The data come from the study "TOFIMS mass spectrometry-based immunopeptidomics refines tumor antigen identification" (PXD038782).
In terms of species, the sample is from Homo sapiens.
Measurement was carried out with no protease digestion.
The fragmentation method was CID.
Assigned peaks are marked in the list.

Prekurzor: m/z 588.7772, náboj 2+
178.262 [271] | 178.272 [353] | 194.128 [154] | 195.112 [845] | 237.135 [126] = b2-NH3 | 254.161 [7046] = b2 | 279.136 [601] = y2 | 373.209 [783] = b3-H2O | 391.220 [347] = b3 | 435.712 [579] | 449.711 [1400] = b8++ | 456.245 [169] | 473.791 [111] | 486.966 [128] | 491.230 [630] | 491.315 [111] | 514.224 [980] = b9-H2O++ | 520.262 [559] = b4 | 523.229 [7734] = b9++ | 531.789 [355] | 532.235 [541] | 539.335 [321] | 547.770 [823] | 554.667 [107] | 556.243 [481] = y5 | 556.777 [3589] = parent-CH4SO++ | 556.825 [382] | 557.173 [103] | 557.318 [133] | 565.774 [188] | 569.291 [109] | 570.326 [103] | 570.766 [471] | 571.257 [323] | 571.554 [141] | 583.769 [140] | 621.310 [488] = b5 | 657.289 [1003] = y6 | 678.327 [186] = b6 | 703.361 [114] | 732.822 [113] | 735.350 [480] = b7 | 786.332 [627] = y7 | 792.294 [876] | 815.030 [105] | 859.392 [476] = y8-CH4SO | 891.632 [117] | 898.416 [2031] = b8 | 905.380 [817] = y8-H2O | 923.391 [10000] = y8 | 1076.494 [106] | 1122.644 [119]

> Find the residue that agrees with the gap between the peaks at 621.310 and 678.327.
The interval measures 57.017 and matches glycine (G), residue mass 57.021.

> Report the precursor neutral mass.
1175.540 Da = 2 × (m/z − 1.00728).

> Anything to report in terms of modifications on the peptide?
Reportable modification: yes; oxidation on M9.

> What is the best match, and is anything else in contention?
RPHETGGYM(ox)L
ID confidence: 0.98

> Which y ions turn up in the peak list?
y2, y5, y6, y7 and y8.

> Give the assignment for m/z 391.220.
m/z 391.220 is b3: the first 3 residues (RPH), charge 1+.

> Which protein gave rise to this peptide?
Fibronectin (FN1, P02751), residues 156 to 165.